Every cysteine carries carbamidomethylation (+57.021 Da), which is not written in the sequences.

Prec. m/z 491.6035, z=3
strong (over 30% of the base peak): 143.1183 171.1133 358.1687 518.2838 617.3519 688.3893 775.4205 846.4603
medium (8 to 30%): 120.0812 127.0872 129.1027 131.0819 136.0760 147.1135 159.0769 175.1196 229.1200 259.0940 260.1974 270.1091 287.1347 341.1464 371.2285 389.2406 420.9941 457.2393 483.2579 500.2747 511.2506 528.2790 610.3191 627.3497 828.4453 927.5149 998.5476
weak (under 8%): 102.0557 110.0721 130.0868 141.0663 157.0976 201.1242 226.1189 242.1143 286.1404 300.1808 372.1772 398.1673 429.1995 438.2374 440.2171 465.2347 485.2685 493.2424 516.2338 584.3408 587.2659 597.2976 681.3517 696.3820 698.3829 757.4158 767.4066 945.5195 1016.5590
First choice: GIDK(carb)AVASAVEELK
Match probability: 90%
PTMs: carbamylation on K4
Formula: C63H109N17O23
Monoisotopic mass: 1471.7882 Da
Precursor error: +0.3 ppm
Order not fixed by the main ion series: G1-I2
Labelled peaks: y1 = 147.1135, y2 = 260.1974, y3 = 389.2406, y4 = 518.2838, y5 = 617.3519, y6 = 688.3893, y7 = 775.4205, y8 = 846.4603, y9 = 945.5195, y10 = 1016.5590, b2 = 171.1133, b3 = 286.1404, b4 = 457.2393, b5 = 528.2790, b6 = 627.3497, b7 = 698.3829, y1-18 = 129.1027, y1-17 = 130.0868, y3-18 = 371.2285, y4-18 = 500.2747, y7-18 = 757.4158, y8-18 = 828.4453, y9-18 = 927.5149, y10-18 = 998.5476, b4-17 = 440.2171, b5-17 = 511.2506, b6-17 = 610.3191, b7-17 = 681.3517, b8-18 = 767.4066, a2 = 143.1183, internal AS-28 = 131.0819, internal AS-18 = 141.0663, internal AS = 159.0769, internal ID-28 = 201.1242, internal ID = 229.1200, internal EE = 259.0940, internal DK(carb) = 287.1347, internal EEL = 372.1772, internal AVEE = 429.1995, E immonium = 102.0557

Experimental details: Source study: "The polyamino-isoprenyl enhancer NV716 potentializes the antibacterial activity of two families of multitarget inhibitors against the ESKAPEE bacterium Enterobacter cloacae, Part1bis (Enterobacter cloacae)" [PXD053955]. The biological source of the sample is Enterobacter cloacae. The sample: strain: ATCC 23355; material: cell lysate; extract: streptavidin enrichment of click-labelled proteins. For digestion, trypsin was used. The measurements were made on Q Exactive Plus. Where isotope peaks gave a fragment's charge, it was converted to its singly charged m/z.